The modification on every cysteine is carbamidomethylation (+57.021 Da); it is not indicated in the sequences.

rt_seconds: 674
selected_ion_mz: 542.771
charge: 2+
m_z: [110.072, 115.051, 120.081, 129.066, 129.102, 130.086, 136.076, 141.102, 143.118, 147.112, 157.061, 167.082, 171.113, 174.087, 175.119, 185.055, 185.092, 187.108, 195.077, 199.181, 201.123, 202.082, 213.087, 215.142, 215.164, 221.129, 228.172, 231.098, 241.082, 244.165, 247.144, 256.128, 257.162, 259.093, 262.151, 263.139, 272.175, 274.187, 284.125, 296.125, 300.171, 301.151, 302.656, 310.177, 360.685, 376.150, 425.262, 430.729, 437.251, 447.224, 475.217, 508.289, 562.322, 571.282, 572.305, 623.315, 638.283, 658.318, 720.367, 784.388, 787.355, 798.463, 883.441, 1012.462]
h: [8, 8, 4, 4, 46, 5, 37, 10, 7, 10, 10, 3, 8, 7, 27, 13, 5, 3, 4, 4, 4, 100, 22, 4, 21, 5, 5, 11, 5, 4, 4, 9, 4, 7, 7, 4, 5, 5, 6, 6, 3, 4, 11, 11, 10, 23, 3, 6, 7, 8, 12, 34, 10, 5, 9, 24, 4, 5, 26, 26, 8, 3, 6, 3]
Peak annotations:
- 202.082: b2+
- 129.102: y1-H2O+
- 136.076: imm Y
- 784.388: y6+
- 376.150: int. PDY
- 185.055: b2-NH3+
- 475.217: int. VPDY
- 310.177: y2+
- 147.112: y1+
- 572.305: y4+
- 174.087: a2+
- 284.125: b3-NH3+
- 130.086: y1-NH3+
- 638.283: int. PDYVY
- 301.151: b3+
Peptide: SNVPDYVYK - 99%
Modifications: none; Chemical formula: C50H73N11O16; Monoisotopic mass: 1083.5237 Da; Explained intensity: 43%; Backbone bonds with an ion: 5 of 8; Protein: Citrate synthase (LOC100821411, I1HYA2); Observed mass: 1083.527 Da

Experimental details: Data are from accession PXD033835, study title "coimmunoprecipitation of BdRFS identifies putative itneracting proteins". Sample origin: Brachypodium distachyon. Sample conditions: material: leaf; health: healthy; extract: co-immunoprecipitation eluate, in-gel trypsin digest. Cleavage enzyme: trypsin. MS instrument: Q Exactive HF | fragmentation: HCD.